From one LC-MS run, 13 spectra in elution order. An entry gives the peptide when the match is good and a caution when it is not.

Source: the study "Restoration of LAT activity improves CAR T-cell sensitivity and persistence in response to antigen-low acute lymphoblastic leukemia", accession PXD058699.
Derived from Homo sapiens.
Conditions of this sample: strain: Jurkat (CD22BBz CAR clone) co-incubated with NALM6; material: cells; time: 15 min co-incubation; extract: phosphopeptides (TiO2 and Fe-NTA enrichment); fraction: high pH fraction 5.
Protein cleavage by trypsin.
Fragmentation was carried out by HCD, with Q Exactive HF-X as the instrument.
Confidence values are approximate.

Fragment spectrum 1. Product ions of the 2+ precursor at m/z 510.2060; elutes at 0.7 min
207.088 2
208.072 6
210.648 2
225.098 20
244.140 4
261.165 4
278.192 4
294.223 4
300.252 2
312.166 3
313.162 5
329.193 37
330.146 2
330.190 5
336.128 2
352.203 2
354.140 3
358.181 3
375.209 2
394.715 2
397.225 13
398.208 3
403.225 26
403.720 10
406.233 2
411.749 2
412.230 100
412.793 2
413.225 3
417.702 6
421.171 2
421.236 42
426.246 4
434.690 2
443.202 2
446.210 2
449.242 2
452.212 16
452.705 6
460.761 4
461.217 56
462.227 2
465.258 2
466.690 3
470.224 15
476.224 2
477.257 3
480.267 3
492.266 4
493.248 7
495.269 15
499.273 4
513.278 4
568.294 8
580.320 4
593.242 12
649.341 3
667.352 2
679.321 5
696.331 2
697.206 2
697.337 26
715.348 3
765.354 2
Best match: SHES[Phospho]FGNR[Label:13C(6)] (prob. 99%)
Chemical formula: C32[13C]6H57N14O17P; Bonds covered: 5 of 7; Taxon: Homo sapiens
Annotation: b2-H2O 207.088, b2 225.098, b3-H2O 336.128, y3 352.203, b3 354.140, y7-H3PO4++ 417.702, precursor-H3PO4++ 461.217, y7++ 466.690, y4 499.273, y5-H3PO4 568.294, y6-H3PO4 697.337

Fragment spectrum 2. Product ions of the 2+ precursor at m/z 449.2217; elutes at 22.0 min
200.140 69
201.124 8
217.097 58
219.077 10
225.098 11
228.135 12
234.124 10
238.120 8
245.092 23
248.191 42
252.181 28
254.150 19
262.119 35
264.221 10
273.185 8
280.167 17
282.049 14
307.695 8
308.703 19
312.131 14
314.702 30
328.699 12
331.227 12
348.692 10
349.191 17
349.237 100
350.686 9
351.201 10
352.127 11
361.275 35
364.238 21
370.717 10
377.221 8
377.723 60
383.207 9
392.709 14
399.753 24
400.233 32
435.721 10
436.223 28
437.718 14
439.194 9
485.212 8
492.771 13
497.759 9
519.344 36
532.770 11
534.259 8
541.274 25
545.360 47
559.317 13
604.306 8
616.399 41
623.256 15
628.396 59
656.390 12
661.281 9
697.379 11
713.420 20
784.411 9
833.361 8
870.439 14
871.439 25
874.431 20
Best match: NS[Phospho]PASPLK[Label:2H(4)] (prob. 30%)
Annotation: y2 264.221, b2 282.049, y6++ 308.703, y3 361.275, precursor-H3PO4++ 400.233, b5-H3PO4 439.194, y5 519.344, y6 616.399

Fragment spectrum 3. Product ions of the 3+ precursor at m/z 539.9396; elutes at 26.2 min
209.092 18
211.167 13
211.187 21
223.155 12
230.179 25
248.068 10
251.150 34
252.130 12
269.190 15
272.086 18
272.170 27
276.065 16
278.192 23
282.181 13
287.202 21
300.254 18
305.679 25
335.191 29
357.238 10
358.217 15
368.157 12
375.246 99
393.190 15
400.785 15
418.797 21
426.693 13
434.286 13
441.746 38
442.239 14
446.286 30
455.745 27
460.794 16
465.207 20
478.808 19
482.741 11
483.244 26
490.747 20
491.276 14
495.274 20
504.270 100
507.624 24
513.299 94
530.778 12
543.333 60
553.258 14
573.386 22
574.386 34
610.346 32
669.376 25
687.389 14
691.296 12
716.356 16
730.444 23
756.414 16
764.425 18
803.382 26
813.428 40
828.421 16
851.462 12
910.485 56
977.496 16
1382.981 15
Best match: GPK[Label:2H(4)]PEPPGSGS[Phospho]PAPPR[Label:13C(6)] (prob. 85%); else GPK[Label:2H(4)]PEPPGS[Phospho]GSPAPPR[Label:13C(6)] (prob. 10%)
Positional isomers that this scan does not fully resolve.
Chemical formula: C61[13C]6H103[2H]4N20O24P; Bonds covered: 9 of 15; Taxon: Homo sapiens
Annotation, taking the likeliest candidate: PK[Label:2H(4)] internal 230.179, b3-H2O 269.190, y5++ 272.170, y2 278.192, b3 287.202, b6++ 305.679, y7-H3PO4++ 335.191, y3-NH3 358.217, y3 375.246, y4 446.286, y10-H3PO4++ 455.745, y11-H3PO4++ 504.270, b5 513.299, y5 543.333, y11++ 553.258, b6 610.346, y7-H3PO4 669.376, y8-H3PO4 756.414, b8 764.425, y9-H3PO4 813.428, b9 851.462, y10-H3PO4 910.485, b11-H3PO4 977.496

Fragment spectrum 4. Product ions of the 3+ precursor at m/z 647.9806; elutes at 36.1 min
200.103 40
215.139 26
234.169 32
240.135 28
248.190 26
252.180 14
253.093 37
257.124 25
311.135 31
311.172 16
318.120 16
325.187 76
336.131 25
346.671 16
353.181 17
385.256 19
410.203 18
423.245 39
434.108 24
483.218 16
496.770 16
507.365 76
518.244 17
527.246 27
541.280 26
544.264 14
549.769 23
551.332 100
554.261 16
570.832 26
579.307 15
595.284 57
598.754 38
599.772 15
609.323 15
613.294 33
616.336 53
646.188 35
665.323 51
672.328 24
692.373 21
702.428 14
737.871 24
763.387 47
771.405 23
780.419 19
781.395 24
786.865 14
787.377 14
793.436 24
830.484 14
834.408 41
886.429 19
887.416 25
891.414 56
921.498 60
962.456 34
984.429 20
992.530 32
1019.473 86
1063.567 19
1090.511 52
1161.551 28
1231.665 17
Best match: QAGIGGEPAAAGAGC[Carbamidomethyl]S[Phospho]PR[Label:13C(6)]PK[Label:2H(4)] (prob. 99%)
Chemical formula: C70[13C]6H123[2H]4N26O29PS; Bonds covered: 11 of 19; Taxon: Homo sapiens
Annotation: b2 200.103, PAA internal 240.135, y2 248.190, b3 257.124, PAAA internal 311.172, b4-NH3 353.181, b5-NH3 410.203, y10-H3PO4++ 496.770, y4 507.365, b7-H2O 595.284, b7 613.294, y13-H3PO4++ 616.336, y13++ 665.323, y16-H3PO4++ 737.871, y16++ 786.865, y7-H3PO4 793.436, y7 891.414, y9-H3PO4 921.498, y8 962.456, y10-H3PO4 992.530, y9 1019.473, y11-H3PO4 1063.567, y10 1090.511, y11 1161.551, y13-H3PO4 1231.665

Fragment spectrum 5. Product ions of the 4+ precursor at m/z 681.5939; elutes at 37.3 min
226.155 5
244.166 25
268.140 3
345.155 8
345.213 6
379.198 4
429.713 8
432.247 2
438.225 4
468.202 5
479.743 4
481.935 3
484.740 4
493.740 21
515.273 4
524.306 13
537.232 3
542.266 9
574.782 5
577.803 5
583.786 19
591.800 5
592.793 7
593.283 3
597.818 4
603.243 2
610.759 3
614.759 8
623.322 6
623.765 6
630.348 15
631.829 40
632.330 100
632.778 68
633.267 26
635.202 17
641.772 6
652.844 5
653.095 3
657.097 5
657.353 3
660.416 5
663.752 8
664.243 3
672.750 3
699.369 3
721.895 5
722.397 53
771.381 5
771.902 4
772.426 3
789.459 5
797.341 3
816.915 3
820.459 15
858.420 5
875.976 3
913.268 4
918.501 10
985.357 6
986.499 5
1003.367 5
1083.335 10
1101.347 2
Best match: R[Label:13C(6)]VDAGHTDQPVPSGSVGGPAR[Label:13C(6)]PAS[Phospho]GPR[Label:13C(6)] (prob. 20%); else R[Label:13C(6)]VDAGHTDQPVPSGS[Phospho]VGGPAR[Label:13C(6)]PASGPR[Label:13C(6)] (prob. 15%)
Positional isomers that this scan does not fully resolve.
Annotation, taking the likeliest candidate: b8++ 429.713, b9-H2O++ 484.740, b9++ 493.740, b10++ 542.266, b11++ 591.800, y14-H3PO4++ 630.348, precursor-H3PO4++++ 657.097, precursor-H3PO4++++ isotope 657.353, y16-H3PO4++ 722.397, y16++ 771.381, y18-H3PO4++ 820.459, b8 858.420

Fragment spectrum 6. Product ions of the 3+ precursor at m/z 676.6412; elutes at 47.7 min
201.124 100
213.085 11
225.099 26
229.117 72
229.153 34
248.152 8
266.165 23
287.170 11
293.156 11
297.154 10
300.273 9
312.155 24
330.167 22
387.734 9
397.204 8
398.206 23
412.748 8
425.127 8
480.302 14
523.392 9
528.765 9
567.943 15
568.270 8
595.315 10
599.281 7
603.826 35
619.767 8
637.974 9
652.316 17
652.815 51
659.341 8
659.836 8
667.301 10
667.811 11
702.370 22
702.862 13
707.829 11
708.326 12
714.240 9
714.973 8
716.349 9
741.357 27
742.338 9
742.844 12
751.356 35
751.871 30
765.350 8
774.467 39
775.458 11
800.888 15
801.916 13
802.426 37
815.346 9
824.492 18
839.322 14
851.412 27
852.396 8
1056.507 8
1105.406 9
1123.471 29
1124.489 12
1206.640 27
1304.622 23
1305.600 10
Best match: VETVS[Phospho]QPSES[Phospho]PK[Label:2H(4)]DTIDK[Label:2H(4)] (prob. 85%); else VETVS[Phospho]QPS[Phospho]ESPK[Label:2H(4)]DTIDK[Label:2H(4)] (prob. 10%)
Positional isomers that this scan does not fully resolve.
Chemical formula: C78H124[2H]8N20O38P2; Bonds covered: 7 of 16; Taxon: Homo sapiens
Annotation, taking the likeliest candidate: a2 201.124, b2 229.117, y2-H2O 248.152, y2 266.165, b3-H2O 312.155, b3 330.167, y7++ 412.748, y4 480.302, y5 595.315, y11-H3PO4++ 603.826, y11++ 652.815, y12-H2O++ 707.829, y12-NH3++ 708.326, y13-H3PO4++ 751.356, y14-H3PO4++ 800.888, y7 824.492, y15-H3PO4++ 851.412, y11-H3PO4 1206.640, y11 1304.622

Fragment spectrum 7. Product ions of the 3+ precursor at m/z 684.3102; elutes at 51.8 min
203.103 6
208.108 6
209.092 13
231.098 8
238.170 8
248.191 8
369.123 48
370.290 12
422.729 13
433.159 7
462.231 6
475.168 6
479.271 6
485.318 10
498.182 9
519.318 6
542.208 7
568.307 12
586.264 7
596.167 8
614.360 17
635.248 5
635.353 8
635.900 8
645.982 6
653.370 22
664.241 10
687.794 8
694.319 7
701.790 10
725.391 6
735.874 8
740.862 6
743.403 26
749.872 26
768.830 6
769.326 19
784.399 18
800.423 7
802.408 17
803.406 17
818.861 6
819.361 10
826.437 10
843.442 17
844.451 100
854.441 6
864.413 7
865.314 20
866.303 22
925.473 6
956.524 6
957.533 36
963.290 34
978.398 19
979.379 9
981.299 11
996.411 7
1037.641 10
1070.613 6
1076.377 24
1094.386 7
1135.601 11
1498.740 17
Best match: QPC[Carbamidomethyl]PS[Phospho]ESDIITEEDK[Label:2H(4)]SK[Label:2H(4)] (prob. 65%); else QPC[Carbamidomethyl]PSES[Phospho]DIITEEDK[Label:2H(4)]SK[Label:2H(4)] (prob. 35%)
Positional isomers that this scan does not fully resolve.
Taxon: Homo sapiens
Annotation, taking the likeliest candidate: TE-CO internal 203.103, b2-H2O 208.108, b2-NH3 209.092, TE internal 231.098, y2 238.170, b3-NH3 369.123, y3 370.290, y7++ 422.729, TEED internal 475.168, y8++ 479.271, y4 485.318, y5 614.360, y6-H2O 725.391, y13-H3PO4++ 735.874, y6 743.403, y14-H3PO4++ 784.399, y7-H2O 826.437, y7 844.451, y15-H3PO4++ 864.413, y8 957.533, b8-H2O 963.290, b8 981.299, b9-H3PO4 996.411, y9 1070.613, b9-H2O 1076.377, b9 1094.386

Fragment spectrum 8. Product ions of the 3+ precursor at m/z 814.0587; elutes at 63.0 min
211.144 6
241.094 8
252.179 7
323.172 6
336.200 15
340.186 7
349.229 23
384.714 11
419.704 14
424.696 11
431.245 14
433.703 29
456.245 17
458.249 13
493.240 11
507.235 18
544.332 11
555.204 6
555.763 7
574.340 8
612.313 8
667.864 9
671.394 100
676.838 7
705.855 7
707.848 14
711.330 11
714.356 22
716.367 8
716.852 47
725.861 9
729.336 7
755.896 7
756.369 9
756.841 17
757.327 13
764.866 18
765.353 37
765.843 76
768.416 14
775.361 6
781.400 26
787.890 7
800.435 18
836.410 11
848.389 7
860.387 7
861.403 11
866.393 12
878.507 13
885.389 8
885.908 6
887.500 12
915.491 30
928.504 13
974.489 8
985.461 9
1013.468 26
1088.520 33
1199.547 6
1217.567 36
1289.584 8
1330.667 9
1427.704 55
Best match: R[Label:13C(6)]ANT[Phospho]LSHFPIEC[Carbamidomethyl]QEPPQPAR[Label:13C(6)] (prob. 98%)
Chemical formula: C89[13C]12H159N32O34PS; Bonds covered: 12 of 19; Taxon: Homo sapiens
Annotation: PI internal 211.144, y2 252.179, PPQ internal 323.172, y6++ 336.200, PIE internal 340.186, y3 349.229, b7-H3PO4++ 384.714, b7-H2O++ 424.696, b4-H3PO4 431.245, b7++ 433.703, b8-H3PO4++ 458.249, b8++ 507.235, b5-H3PO4 544.332, b9++ 555.763, y5 574.340, y6 671.394, b12-H3PO4++ 707.848, b6-H2O 711.330, y12++ 714.356, b6 729.336, b12++ 756.841, b7-H3PO4 768.416, precursor-H3PO4+++ 781.400, y13++ 787.890, y7 800.435, b14-H3PO4++ 836.410, b7-H2O 848.389, b7 866.393, b14++ 885.389, b8-H3PO4 915.491, b8 1013.468, y9 1088.520, y10-H2O 1199.547, y10 1217.567, y12 1427.704

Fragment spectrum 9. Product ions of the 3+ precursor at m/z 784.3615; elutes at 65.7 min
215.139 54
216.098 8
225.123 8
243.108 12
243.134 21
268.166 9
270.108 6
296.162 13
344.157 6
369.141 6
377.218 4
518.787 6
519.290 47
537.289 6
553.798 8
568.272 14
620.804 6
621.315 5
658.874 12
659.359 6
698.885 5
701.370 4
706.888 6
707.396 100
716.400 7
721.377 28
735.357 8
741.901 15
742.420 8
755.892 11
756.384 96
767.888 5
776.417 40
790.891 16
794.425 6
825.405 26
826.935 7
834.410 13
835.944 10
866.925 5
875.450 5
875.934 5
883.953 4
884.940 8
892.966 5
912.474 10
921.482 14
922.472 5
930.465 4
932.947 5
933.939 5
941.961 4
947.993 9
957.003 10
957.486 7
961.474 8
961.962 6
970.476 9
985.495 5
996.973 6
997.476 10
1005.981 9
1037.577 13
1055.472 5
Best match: ELAGNTSS[Phospho]PPLS[Phospho]PGR[Label:13C(6)]PSPMQR[Label:13C(6)] (prob. 98%)
Chemical formula: C79[13C]12H153N29O37P2S; Bonds covered: 5 of 20; Taxon: Homo sapiens
Annotation: a2 215.139, NT internal 216.098, b2-H2O 225.123, AGN internal 243.108, b2 243.134, b3-H2O 296.162, AGNT internal 344.157, y9++ 519.290, y4 537.289, y10-H3PO4++ 553.798, b6-H2O 568.272, y12-H3PO4++ 658.874, y13-H3PO4++ 707.396, y6 721.377, y13++ 756.384, y14-H3PO4++ 790.891, y15-H3PO4++ 834.410, y16-H3PO4++ 884.940, y17-H3PO4++ 941.961, y18-H3PO4++ 970.476, y19-H3PO4++ 1005.981, y9 1037.577

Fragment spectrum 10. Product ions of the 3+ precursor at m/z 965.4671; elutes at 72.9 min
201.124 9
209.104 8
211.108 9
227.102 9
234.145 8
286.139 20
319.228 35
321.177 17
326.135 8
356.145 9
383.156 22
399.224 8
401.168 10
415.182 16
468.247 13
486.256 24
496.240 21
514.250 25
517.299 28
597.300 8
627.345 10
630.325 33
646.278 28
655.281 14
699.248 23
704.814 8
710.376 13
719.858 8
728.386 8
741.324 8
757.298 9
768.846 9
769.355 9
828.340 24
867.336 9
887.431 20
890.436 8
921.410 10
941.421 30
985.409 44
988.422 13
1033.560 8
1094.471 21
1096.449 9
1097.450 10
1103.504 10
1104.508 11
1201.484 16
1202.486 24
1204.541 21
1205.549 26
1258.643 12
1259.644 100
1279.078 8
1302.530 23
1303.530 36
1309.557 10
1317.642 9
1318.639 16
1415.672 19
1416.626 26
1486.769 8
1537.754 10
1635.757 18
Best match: HAPS[Phospho]PEPAVQGTGVAGVPEESGDAAAIPAK[Label:2H(4)] (prob. 90%)
Chemical formula: C121H189[2H]4N34O46P; Bonds covered: 10 of 29; Taxon: Homo sapiens
Annotation: b2 209.104, y3 319.228, PEE internal 356.145, y13++ 630.325, b13-H2O++ 646.278, b13++ 655.281, b6 699.248, b14++ 704.814, b16-H3PO4++ 719.858, b16++ 768.846, b8-H3PO4 769.355, b8 867.336, y11 1033.560, b10 1094.471, y13 1259.644, b13 1309.557, y16 1486.769, b17 1635.757

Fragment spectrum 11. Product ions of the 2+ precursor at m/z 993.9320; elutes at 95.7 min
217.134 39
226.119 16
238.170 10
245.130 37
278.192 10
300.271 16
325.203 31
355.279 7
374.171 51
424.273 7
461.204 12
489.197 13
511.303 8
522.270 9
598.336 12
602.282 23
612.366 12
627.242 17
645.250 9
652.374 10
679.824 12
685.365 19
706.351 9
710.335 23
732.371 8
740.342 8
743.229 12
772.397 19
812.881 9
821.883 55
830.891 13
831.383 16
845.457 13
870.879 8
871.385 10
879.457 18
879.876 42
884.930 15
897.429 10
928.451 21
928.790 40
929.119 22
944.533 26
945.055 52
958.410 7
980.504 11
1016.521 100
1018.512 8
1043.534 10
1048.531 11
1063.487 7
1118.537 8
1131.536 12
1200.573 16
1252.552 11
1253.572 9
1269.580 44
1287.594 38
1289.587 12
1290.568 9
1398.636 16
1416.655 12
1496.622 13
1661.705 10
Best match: LDPFESS[Phospho]DPFSSSSVSSK[Label:2H(4)] (prob. 95%); else LDPFES[Phospho]SDPFSSSSVSSK[Label:2H(4)] (prob. 5%)
Positional isomers that this scan does not fully resolve.
Chemical formula: C82H120[2H]4N19O36P; Bonds covered: 11 of 17; Taxon: Homo sapiens
Annotation, taking the likeliest candidate: y2 238.170, y3 325.203, PFE internal 374.171, y4 424.273, PFES internal 461.204, DPFE internal 489.197, y5 511.303, y6 598.336, b5 602.282, y7 685.365, PFESS[Phospho]D internal 743.229, y8 772.397, y16-H3PO4++ 830.891, y16-H2O++ 870.879, y16-H2O++ isotope 871.385, y16++ 879.876, y10 1016.521, y12-H3PO4 1200.573, y13-H3PO4 1287.594, y14-H3PO4 1416.655, y14-H2O 1496.622, y15 1661.705

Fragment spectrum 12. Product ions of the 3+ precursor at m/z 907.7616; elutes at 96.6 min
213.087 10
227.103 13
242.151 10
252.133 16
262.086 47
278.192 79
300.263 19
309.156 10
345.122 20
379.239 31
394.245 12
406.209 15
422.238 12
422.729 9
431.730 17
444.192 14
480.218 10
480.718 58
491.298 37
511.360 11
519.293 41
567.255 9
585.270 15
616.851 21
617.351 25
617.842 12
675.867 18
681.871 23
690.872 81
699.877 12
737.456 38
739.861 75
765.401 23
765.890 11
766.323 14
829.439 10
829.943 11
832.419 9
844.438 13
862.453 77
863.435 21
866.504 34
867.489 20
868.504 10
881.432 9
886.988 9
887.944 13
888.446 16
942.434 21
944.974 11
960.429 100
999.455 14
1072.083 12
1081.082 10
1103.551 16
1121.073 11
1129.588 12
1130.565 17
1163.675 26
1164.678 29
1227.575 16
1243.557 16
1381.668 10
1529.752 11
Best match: ETIQGTGSWGPEPPGPGIPPAYSS[Phospho]PR[Label:13C(6)] (prob. 80%); else ETIQGTGSWGPEPPGPGIPPAYS[Phospho]SPR[Label:13C(6)] (prob. 10%)
Positional isomers that this scan does not fully resolve.
Taxon: Homo sapiens
Annotation, taking the likeliest candidate: b2-H2O 213.087, PE internal 227.103, IQ internal 242.151, PPG internal 252.133, y2 278.192, PGPG internal 309.156, PPGPG internal 406.209, PGPGI internal 422.238, y8-H3PO4++ 431.730, y8++ 480.718, PPGPGI internal 519.293, y14-H3PO4++ 690.872, y14++ 739.861, y7-H3PO4 765.401, y6 766.323, y17-H3PO4++ 832.419, y8-H3PO4 862.453, y17++ 881.432, b9-H2O 942.434, b9 960.429, b10-H2O 999.455, y11 1227.575, b12 1243.557, y13 1381.668

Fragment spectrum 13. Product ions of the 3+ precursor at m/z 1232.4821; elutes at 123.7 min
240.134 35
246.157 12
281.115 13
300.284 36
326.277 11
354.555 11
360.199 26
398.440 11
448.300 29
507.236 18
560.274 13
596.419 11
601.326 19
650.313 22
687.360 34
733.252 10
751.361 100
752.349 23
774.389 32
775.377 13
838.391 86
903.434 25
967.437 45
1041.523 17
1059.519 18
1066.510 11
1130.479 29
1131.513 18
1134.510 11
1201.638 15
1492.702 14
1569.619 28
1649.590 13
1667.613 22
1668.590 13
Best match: EKPSFIDLETFNAGS[Phospho]DVGS[Phospho]DS[Phospho]EYESPFM[Oxidation]GGAR (prob. 35%); else EKPS[Phospho]FIDLETFNAGSDVGS[Phospho]DS[Phospho]EYESPFM[Oxidation]GGAR (prob. 20%); else EKPSFIDLET[Phospho]FNAGSDVGS[Phospho]DS[Phospho]EYESPFM[Oxidation]GGAR (prob. 10%)
Positional isomers that this scan does not fully resolve.
Annotation, taking the likeliest candidate: b2-H2O 240.134, y2 246.157, y4 360.199, y5 507.236, PSFID internal 560.274, y7-CH4SO 687.360, y7 751.361, y8-CH4SO 774.389, b14++ 775.377, y8 838.391, y9-CH4SO 903.434, y9 967.437, b9-H2O 1041.523, b9 1059.519, y10 1130.479, y15-H3PO4 1667.613, b28++ 1668.590